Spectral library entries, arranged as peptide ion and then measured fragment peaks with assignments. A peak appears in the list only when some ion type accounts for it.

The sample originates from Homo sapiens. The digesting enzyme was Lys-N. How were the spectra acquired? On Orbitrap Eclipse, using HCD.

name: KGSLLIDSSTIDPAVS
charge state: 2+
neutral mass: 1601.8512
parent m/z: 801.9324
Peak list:
1230.655 [100] b(12)
169.097 [43] b(2)-17
1115.633 [36] b(11)
1002.549 [32] b(10)
373.209 [29] y(4)
1399.756 [28] y(14)-18
612.408 [26] b(6)
284.122 [24] DPA internal
268.165 [23] PAV internal
1398.766 [23] b(14)
727.431 [17] b(7)
205.118 [16] y(2)
984.540 [16] b(10)-18
213.086 [15] DP internal
699.874 [15] b(14)(2+)
1098.625 [14] b(11)-17
499.322 [14] b(5)
901.495 [14] b(9)
615.835 [12] b(12)(2+)
1097.619 [12] b(11)-18
664.360 [12] b(13)(2+)
Probability: 0.99

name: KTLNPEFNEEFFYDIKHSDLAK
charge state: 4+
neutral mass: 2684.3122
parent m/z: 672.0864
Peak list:
120.081 [100] immonium F
129.102 [43] y(1)-18
440.248 [37] b(4)-17
742.382 [32] y(12)(2+)
668.852 [32] y(11)(2+)
670.350 [31] y(6)
457.278 [29] b(4)
683.377 [27] b(6)
1026.556 [23] y(9)
595.318 [20] y(10)(2+)
1189.610 [20] y(10)
830.442 [19] b(7)
806.906 [18] y(13)(2+)
136.075 [17] immonium Y
227.101 [15] PE internal
928.448 [14] y(15)(2+)
147.113 [13] y(1)
944.477 [12] b(8)
1336.702 [12] y(11)
862.421 [12] y(14)-18(2+)
871.423 [11] y(14)(2+)
666.345 [10] b(6)-17
331.232 [9] y(3)
1001.980 [8] y(16)(2+)
533.291 [8] y(5)
295.143 [8] FF internal
652.340 [8] y(6)-18
797.906 [8] y(13)-18(2+)
456.272 [8] y(8)(2+)
262.119 [7] FN internal
218.149 [7] y(2)
373.139 [7] NEE internal
343.234 [7] b(3)
Probability: 0.99

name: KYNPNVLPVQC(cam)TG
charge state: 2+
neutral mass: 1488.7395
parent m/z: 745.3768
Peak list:
829.454 [100] b(7)
661.295 [48] y(6)
716.369 [38] b(6)
1025.574 [38] b(9)
325.186 [37] PVQ internal
337.116 [28] y(3)
1153.629 [26] b(10)
774.381 [21] y(7)
177.087 [19] y(2)
801.454 [18] a(7)
447.165 [15] y(4)-18
133.043 [15] immonium C(cam)
311.170 [14] PNV internal
812.430 [13] b(7)-17
465.170 [13] y(4)
262.085 [12] C(cam)T internal
424.256 [12] PNVL internal
688.375 [11] a(6)
406.209 [11] b(3)
699.347 [11] b(6)-17
197.128 [10] PV internal
169.134 [10] PV-28 internal
289.095 [10] QC(cam) internal
212.103 [9] NP internal
425.212 [9] NPNV internal
415.231 [8] b(7)(2+)
485.215 [8] PVQC(cam) internal
463.758 [8] b(8)(2+)
234.090 [7] C(cam)T-28 internal
319.106 [7] y(3)-18
644.267 [7] y(6)-17
389.183 [6] b(3)-17
Probability: 0.99